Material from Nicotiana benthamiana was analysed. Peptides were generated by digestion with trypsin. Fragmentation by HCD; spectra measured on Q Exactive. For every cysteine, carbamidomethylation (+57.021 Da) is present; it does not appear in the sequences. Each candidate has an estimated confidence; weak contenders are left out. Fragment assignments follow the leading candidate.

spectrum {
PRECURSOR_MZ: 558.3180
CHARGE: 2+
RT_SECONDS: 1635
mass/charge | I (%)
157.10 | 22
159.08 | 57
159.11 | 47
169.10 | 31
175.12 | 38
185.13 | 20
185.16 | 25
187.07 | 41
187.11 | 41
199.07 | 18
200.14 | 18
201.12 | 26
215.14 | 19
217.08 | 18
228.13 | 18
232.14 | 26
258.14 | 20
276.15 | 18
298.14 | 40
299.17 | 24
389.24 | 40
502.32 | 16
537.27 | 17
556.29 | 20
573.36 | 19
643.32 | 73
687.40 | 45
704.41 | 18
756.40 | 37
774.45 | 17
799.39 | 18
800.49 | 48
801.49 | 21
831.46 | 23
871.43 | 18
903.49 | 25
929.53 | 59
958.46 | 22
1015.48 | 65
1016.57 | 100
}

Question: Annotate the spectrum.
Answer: 159.11 is a(2) | 169.10 is b(2)-H2O | 185.13 is int(AI) | 187.11 is b(2) | 199.07 is int(SE-H2O) | 200.14 is int(LN-CO) | 217.08 is int(SE) | 228.13 is int(LN) | 258.14 is y(2)-H2O | 276.15 is y(2) | 298.14 is b(3)-H2O | 299.17 is int(LNA) | 389.24 is y(3) | 502.32 is y(4) | 573.36 is y(5) | 687.40 is y(6) | 800.49 is y(7) | 929.53 is y(8) | 1016.57 is y(9)

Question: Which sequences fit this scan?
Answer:
1) VSELNAILEK 99%
Apparently also in the isolation window: VGSDLSAFYR (2+), giving 157.10 is b(2) | 175.12 is y(1) | 556.29 is y(4) | 643.32 is y(5) | 756.40 is y(6) | 871.43 is y(7) | 958.46 is y(8) | 1015.48 is y(9)